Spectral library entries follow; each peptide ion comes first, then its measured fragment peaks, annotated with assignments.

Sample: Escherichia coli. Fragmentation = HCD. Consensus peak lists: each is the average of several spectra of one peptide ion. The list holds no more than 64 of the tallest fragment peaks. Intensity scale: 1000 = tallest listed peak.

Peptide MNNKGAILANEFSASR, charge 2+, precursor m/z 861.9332
BEGIN PEAKS
(133.043 | 349)
(169.133 | 184)
(175.119 | 138) (y1)
(244.091 | 160) (int NE)
(246.090 | 221) (b2)
(360.133 | 127) (b3)
(810.371 | 178) (y7)
(868.450 | 1000)
(881.407 | 490) (y8)
(981.539 | 185)
(994.494 | 652) (y9)
(1107.577 | 329) (y10)
(1235.630 | 298) (y12)
END PEAKS
Assignment confidence: 99%